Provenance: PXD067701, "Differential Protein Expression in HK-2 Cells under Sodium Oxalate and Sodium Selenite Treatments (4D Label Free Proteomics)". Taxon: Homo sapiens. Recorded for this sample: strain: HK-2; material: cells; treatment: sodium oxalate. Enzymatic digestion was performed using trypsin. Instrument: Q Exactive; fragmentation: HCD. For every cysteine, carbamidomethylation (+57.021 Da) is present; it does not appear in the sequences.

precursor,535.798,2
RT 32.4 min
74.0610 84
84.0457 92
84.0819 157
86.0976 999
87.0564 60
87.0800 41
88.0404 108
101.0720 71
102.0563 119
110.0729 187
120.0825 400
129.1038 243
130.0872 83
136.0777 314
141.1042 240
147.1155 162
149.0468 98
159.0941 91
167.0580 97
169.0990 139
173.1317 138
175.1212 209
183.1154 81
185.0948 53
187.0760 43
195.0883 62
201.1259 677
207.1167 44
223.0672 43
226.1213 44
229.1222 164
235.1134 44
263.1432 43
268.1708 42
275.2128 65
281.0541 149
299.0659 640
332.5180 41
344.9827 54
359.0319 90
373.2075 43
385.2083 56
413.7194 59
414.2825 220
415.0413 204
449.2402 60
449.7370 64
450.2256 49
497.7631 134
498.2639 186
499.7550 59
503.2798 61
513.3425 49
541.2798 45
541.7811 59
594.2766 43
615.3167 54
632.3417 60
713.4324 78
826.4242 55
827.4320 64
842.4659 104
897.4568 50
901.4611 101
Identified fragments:
m/z 84.0457: Imm-E-H2O
m/z 84.0819: Imm-K-NH3
m/z 86.0976: Imm-L/I
m/z 88.0404: a1
m/z 102.0563: Imm-E
m/z 129.1038: y1-H2O
m/z 130.0872: y1-NH3
m/z 147.1155: y1
m/z 201.1259: a2
m/z 229.1222: b2
m/z 268.1708: internal VPA
m/z 414.2825: y4
m/z 713.4324: y7
Peptide call: DIEAEVPAVK
Assignment confidence: moderate